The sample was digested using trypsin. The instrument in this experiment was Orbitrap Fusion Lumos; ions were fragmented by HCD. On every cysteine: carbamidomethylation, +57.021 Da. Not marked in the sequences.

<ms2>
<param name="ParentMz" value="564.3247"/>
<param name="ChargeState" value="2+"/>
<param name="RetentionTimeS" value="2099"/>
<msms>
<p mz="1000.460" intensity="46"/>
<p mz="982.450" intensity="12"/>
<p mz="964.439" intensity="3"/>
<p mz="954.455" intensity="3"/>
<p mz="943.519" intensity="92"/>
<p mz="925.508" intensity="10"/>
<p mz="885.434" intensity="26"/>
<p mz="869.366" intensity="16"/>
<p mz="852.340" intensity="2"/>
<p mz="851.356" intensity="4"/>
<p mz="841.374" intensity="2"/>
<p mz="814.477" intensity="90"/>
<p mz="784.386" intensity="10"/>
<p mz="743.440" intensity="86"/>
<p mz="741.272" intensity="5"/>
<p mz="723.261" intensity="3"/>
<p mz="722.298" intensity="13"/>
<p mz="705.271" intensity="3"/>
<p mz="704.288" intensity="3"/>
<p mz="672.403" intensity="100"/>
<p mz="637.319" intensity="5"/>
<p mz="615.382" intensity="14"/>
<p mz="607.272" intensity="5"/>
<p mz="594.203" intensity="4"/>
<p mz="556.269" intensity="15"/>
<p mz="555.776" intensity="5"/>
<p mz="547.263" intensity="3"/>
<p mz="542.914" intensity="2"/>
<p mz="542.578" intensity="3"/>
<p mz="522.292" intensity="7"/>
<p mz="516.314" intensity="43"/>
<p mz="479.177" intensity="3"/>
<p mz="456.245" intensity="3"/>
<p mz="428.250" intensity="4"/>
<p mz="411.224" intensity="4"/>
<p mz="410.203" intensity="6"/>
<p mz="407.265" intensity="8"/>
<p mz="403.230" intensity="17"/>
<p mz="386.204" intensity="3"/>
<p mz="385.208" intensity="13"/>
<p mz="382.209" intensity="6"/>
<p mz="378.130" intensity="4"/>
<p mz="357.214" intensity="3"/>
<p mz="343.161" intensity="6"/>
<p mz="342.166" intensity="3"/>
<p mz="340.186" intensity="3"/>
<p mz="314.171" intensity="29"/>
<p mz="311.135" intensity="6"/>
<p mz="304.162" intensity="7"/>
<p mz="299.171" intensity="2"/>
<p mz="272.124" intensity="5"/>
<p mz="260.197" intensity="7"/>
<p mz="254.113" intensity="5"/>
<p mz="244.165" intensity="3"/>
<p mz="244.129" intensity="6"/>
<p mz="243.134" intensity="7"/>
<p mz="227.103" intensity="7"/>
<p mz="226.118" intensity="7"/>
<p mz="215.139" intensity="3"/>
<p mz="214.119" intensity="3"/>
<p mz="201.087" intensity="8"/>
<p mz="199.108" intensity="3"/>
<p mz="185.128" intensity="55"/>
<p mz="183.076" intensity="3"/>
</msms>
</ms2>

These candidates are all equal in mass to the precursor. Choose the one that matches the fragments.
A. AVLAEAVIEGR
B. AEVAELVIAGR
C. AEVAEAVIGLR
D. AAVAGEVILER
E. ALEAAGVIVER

E
How many b and y ions match? 0 for A, 1 for B, 1 for C, 1 for D and 12 for E.

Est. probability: 0.99
Matched peaks: internal EA-H2O 183.076 | b2 185.128 | internal EA 201.087 | internal LE-CO 215.139 | internal LE 243.134 | internal EAA-H2O 254.113 | internal EAA 272.124 | internal AAGV 299.171 | y2 304.162 | b3 314.171 | a4 357.214 | b4 385.208 | y3-NH3 386.204 | y3 403.230 | a5 428.250 | b5 456.245 | y4 516.314 | y5 615.382 | y6 672.403 | y7 743.440 | y8 814.477 | y9-H2O 925.508 | y9 943.519
Probably co-isolated: KDTFDDFIK/2 at m/z 564.78, with b2 244.129 | y2 260.197 | y3 407.265 | y4 522.292 | b5 607.272 | y5 637.319 | b6 722.298 | y6 784.386 | b7 869.366 | y7 885.434 | b8 982.450 | y8 1000.460